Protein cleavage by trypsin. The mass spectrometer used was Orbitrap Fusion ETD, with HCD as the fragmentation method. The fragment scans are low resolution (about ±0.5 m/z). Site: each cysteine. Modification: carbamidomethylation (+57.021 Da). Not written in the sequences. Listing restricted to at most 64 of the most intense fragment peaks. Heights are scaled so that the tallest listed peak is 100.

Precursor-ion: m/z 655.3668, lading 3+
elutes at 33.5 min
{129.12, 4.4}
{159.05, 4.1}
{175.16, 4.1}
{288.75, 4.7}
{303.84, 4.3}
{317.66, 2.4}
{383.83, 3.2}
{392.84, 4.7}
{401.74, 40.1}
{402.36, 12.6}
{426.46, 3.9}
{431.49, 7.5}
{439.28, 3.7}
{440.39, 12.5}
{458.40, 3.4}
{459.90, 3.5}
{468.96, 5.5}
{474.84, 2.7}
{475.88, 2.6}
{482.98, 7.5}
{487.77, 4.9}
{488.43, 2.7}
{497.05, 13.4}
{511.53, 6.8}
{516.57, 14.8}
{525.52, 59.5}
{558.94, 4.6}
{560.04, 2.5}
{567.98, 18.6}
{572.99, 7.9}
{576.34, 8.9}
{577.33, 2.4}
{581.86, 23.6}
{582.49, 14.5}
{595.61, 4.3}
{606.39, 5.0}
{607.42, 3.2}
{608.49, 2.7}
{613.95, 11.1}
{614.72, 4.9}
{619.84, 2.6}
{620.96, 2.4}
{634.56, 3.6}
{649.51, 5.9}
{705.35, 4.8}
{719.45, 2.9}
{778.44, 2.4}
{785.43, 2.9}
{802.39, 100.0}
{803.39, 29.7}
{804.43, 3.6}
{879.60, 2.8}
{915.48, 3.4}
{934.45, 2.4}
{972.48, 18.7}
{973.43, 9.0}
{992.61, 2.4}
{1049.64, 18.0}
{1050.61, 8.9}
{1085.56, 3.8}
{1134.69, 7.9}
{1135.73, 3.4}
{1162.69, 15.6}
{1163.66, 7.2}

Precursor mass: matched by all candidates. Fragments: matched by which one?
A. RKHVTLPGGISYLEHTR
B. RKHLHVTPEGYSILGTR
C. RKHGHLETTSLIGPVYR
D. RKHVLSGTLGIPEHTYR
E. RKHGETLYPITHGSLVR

D fits best.

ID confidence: 98%
What each peak is: 175.16 y1 +R | 439.28 y3 +TY | 576.34 y4 +H | 288.75 y4^2+ | 705.35 y5 +E | 802.39 y6 +P | 401.74 y6^2+ | 915.48 y7 +I | 972.48 y8 +G | 1085.56 y9 +L | 634.56 b5 | 778.44 b7 +SG | 879.60 b8 +T | 440.39 b8^2+ | 992.61 b9 +L | 497.05 b9^2+ | 1049.64 b10 +G | 525.52 b10^2+ | 1162.69 b11 +I | 581.86 b11^2+ | 516.57 b10-18^2+ | 129.12 a1 | 606.39 a5 | 577.33 y4 isotope | 803.39 y6 isotope | 973.43 y8 isotope | 1050.61 b10 isotope | 1163.66 b11 isotope